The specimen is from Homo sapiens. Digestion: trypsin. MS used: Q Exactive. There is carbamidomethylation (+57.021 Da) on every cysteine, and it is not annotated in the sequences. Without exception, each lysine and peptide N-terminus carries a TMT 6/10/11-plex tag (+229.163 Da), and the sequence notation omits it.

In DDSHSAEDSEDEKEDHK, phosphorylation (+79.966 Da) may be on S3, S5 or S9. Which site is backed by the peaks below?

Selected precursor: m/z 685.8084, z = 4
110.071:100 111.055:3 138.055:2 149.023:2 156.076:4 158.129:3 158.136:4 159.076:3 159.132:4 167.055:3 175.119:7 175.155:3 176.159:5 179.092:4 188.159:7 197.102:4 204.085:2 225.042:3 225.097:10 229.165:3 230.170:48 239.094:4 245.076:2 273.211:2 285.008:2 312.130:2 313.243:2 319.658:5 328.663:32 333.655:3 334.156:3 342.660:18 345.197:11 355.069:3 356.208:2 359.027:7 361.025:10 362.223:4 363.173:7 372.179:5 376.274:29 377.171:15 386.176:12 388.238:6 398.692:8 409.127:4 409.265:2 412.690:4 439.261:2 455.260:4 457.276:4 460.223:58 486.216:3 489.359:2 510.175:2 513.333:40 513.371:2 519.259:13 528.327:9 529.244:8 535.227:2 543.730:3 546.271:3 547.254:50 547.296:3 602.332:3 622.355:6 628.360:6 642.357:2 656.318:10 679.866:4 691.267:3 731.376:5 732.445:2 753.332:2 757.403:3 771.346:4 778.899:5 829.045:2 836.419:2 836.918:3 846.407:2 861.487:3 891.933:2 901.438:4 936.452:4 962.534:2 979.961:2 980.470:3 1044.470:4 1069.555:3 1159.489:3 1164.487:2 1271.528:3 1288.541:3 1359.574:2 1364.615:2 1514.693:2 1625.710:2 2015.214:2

The residue carrying it is S9: DDSHSAEDS(ph)EDEKEDHK. The modification must be on S9, not on S5, to fit b5++ at 386.176, b7++ at 486.216 and b5 at 771.346. When tested against b4++ at 342.660, b5++ at 386.176 and b3 at 547.254, the placement at S9 holds and the placement at S3 does not.

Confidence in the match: 0.99
Identified fragments: 110.07 is immonium H, 159.08 is SA internal, 197.10 is SH-CO internal, 225.10 is SH internal, 230.17 is whole tag, 245.08 is ED internal, 312.13 is SHS internal, 333.66 is b4-H2O++, 342.66 is b4++, 345.20 is b1, 376.27 is y1, 377.17 is b5-H2O++, 386.18 is b5++, 412.69 is b6-H2O++, 460.22 is b2, 486.22 is b7++, 513.33 is y2, 519.26 is a3, 529.24 is b3-H2O, 543.73 is b8++, 547.25 is b3, 602.33 is DEK internal, 622.36 is y6++, 628.36 is y3, 679.87 is y7++, 731.38 is EDEK internal, 753.33 is b5-H2O, 757.40 is y4, 771.35 is b5, 778.90 is y9-H3PO4++, 836.42 is y10-H3PO4++, 836.92 is y10-H3PO4++ 13C, 936.45 is y12-H3PO4++, 979.96 is y13-H3PO4++, 980.47 is y13-H3PO4++ 13C